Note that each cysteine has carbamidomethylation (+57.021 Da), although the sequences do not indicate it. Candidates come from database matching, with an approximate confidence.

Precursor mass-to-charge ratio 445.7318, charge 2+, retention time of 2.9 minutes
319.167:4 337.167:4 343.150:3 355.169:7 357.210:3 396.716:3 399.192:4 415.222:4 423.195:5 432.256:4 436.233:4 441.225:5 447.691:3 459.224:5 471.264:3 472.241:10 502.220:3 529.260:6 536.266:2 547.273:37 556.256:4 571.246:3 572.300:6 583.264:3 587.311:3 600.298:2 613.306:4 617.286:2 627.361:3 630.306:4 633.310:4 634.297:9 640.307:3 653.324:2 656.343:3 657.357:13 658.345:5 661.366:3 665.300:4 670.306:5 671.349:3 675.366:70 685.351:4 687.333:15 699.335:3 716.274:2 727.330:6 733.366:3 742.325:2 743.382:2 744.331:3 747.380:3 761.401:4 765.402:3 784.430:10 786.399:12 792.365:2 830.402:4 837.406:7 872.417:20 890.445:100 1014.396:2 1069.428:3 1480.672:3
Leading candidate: SQKDIDGK (99%)
Elemental formula: C36H63N11O15 | Matched intensity: 40% | Cleavages seen: 5 of 7
Identified fragments: y3 (319.167) | y4-NH3 (415.222) | b4 (459.224) | KDID internal (472.241) | y5-H2O (529.260) | y5 (547.273) | b5 (572.300) | y6-H2O (657.357) | y6-NH3 (658.345) | b6-NH3 (670.306) | y6 (675.366) | b6 (687.333) | b7-NH3 (727.330) | y7-NH3 (786.399)

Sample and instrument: Species sampled: Mus musculus. Sample conditions: extract: BONCAT-labelled protein enrichment (DBCO beads). Protein digestion was performed with trypsin. What were the spectra measured on? timsTOF Pro.